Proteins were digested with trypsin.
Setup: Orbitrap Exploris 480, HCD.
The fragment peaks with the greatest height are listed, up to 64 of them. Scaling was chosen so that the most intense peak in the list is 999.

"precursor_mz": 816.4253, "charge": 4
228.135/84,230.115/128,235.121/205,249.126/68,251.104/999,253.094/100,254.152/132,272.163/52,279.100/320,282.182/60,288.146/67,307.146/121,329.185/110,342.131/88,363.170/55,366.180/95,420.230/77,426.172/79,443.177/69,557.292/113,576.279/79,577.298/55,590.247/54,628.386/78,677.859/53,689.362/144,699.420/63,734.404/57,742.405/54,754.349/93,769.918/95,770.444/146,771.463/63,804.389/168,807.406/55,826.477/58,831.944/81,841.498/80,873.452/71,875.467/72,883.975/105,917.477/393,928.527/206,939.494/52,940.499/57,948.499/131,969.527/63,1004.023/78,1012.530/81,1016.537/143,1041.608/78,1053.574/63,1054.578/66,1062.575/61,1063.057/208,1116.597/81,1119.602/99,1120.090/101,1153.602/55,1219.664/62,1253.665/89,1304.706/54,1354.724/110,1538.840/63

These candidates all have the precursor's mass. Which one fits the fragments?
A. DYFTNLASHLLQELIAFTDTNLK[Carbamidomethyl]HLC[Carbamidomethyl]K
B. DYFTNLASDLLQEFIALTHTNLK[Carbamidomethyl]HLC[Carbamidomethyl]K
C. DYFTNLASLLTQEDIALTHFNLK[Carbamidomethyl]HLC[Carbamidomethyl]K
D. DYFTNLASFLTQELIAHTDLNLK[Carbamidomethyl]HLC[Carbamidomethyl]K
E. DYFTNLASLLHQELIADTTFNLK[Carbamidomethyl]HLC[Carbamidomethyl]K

C; DYFTNLASLLTQEDIALTHFNLK[Carbamidomethyl]HLC[Carbamidomethyl]K.

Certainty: 85%
Fragment ions: 228.135 is internal NL, 230.115 is internal TQ, 249.126 is internal FT, 251.104 is a2, 254.152 is internal LAS-H2O, 272.163 is internal LAS, 279.100 is b2, 307.146 is y2, 329.185 is internal TNL, 363.170 is internal FTN, 420.230 is y3, 426.172 is b3, 557.292 is y4, 677.859 is y10^2, 734.404 is y11^2, 742.405 is y5, 754.349 is b6, 769.918 is y12^2, 826.477 is y13^2, 875.467 is y14-NH3^2, 883.975 is y14^2, 939.494 is y15-H2O^2, 948.499 is y15^2, 969.527 is y7, 1004.023 is y16-NH3^2, 1012.530 is y16^2, 1063.057 is y17^2, 1116.597 is y8, 1119.602 is y18^2, 1219.664 is y20^2, 1253.665 is y9, 1354.724 is y10, 1538.840 is y12